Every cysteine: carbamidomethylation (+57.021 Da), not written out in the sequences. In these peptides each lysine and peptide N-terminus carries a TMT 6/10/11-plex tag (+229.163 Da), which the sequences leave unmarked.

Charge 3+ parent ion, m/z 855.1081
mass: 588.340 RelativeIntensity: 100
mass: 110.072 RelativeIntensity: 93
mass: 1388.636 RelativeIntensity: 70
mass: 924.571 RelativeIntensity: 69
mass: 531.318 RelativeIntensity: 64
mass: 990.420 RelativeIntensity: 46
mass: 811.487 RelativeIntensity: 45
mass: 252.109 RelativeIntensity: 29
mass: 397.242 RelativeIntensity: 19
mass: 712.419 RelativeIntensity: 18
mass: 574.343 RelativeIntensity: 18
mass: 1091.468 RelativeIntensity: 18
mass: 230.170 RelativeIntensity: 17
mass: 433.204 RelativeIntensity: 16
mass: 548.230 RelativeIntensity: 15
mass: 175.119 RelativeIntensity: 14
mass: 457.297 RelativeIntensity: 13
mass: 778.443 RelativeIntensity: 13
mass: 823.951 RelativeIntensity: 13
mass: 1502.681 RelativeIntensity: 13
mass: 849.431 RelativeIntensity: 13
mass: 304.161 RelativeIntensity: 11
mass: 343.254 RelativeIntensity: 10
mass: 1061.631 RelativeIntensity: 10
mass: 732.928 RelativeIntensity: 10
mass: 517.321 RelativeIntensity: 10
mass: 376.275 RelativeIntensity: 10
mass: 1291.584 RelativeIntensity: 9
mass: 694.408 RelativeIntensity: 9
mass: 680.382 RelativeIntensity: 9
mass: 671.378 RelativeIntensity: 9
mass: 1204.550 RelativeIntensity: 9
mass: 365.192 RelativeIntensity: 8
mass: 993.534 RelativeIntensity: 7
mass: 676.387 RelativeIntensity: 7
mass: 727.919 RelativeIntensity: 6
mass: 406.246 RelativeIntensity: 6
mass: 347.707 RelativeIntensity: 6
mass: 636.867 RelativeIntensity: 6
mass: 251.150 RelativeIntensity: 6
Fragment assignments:
175.119  y1
304.161  y2
433.204  y3
548.230  y4
990.420  y8
1091.468  y9
1204.550  y10
1291.584  y11
1388.636  y12
1502.681  y13
343.254  b1
457.297  b2
712.419  b5
811.487  b6
924.571  b7
1061.631  b8
531.318  b8++
588.340  b9++
636.867  b10++
680.382  b11++
694.408  b5-H2O
671.378  b11-H2O++
727.919  b12-H2O++
778.443  b13-H2O++
849.431  precursor-NH3+++
251.150  LH internal
252.109  HN internal
365.192  LHN internal
110.072  imm(H)
230.170  whole tag
Best candidate: INPGTVLHNPSLTPVMDDEER
Match confidence: 0.99
Precursor mass error: +2.9 ppm
Bonds covered: 15 of 20
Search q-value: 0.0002
Neutral mass: 2562.302 Da

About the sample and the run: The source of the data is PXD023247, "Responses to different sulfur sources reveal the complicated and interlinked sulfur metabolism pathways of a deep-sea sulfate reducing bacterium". Organism: Oceanidesulfovibrio marinus. Cells lysed by sonication in 8 M urea; reduced, alkylated, trypsin digested; TMT labelled, pooled; high-pH reverse-phase fractionation; nanoLC-MS/MS on Q Exactive Plus, NSI positive mode, data-dependent acquisition. Sample details: run type: fraction series; strain: CS1; material: cells. Proteins were subjected to digestion with trypsin. Precursors were fragmented using HCD; instrument: Q Exactive Plus.